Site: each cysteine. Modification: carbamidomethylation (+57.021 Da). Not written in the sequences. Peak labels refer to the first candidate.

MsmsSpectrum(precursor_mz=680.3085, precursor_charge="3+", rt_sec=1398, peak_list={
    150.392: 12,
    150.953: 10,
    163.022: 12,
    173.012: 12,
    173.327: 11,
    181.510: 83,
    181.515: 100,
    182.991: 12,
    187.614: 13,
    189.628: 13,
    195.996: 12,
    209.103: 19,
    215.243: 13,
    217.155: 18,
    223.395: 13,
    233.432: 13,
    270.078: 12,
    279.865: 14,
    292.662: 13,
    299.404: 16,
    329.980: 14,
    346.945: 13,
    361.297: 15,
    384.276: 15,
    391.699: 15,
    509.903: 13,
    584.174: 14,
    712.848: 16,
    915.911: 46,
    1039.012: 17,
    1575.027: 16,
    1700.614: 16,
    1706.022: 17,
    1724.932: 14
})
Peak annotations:
209.103,b2
915.911,y15(2+)
Potential peptides:
1) AHSAWHPQQYDQETGQR - possible, 60%

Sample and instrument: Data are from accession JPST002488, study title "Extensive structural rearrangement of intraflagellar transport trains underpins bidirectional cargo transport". Species of origin: Chlamydomonas reinhardtii. Conditions of this sample: strain: CC-4422 (dhc1b-3, mt+); genotype: dhc1b-3 temperature-sensitive dynein-2 heavy chain mutant; material: cilia; treatment: 34 °C for 10 hours, in situ DSSO cross-linking; medium: Tris-acetate-phosphate (TAP); extract: DSSO cross-linked peptides, size exclusion chromatography fraction; fraction: SEC B12. Proteolysis was carried out with trypsin. Instrument | Orbitrap Eclipse.